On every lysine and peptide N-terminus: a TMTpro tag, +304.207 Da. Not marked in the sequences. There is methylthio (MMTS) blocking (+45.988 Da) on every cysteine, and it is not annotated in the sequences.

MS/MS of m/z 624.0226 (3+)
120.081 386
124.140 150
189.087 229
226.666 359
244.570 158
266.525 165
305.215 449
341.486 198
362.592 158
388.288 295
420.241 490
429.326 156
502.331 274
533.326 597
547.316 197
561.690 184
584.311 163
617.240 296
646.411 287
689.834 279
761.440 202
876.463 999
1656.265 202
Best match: DLLDDLKSELT
P(correct): 0.99
PTMs: only the fixed ones
Precursor error: -7.1 ppm
Explained intensity: 44%
Order not fixed by the main ion series: L6-T11
Peak annotations:
120.081 386 none
124.140 150 none
189.087 229 none
226.666 359 none
244.570 158 none
266.525 165 none
305.215 449 cleaved tag
341.486 198 none
362.592 158 none
388.288 295 none
420.241 490 b1
429.326 156 none
502.331 274 none
533.326 597 b2
547.316 197 none
561.690 184 none
584.311 163 none
617.240 296 none
646.411 287 b3
689.834 279 none
761.440 202 b4
876.463 999 b5
1656.265 202 none

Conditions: Biological source: Homo sapiens. Experimental condition: strain: LNCaP; material: nuclear lysate. Protein digestion was performed with trypsin. Instrument and fragmentation method: Orbitrap Exploris 480, HCD.